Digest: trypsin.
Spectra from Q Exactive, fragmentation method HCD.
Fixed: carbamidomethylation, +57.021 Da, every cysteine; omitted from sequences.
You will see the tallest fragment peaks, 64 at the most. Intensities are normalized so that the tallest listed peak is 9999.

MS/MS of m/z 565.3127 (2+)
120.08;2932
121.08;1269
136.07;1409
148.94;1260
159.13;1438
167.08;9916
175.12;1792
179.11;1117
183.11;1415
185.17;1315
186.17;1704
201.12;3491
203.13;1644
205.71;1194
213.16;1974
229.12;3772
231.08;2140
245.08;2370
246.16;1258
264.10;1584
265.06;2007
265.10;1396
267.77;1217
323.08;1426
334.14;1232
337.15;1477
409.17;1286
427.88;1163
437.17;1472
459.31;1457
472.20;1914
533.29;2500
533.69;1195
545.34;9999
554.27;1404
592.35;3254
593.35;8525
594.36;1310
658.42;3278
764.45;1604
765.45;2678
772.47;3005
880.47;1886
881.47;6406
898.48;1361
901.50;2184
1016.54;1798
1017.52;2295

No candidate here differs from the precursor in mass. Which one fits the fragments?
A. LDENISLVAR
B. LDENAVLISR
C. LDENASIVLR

Answer: A, LDENISLVAR.

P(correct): 99%
Ions assigned:
175.12	y1+
201.12	a2+
229.12	b2+
246.16	y2+
472.20	b4+
545.34	y5+
658.42	y6+
772.47	y7+
901.50	y8+
1016.54	y9+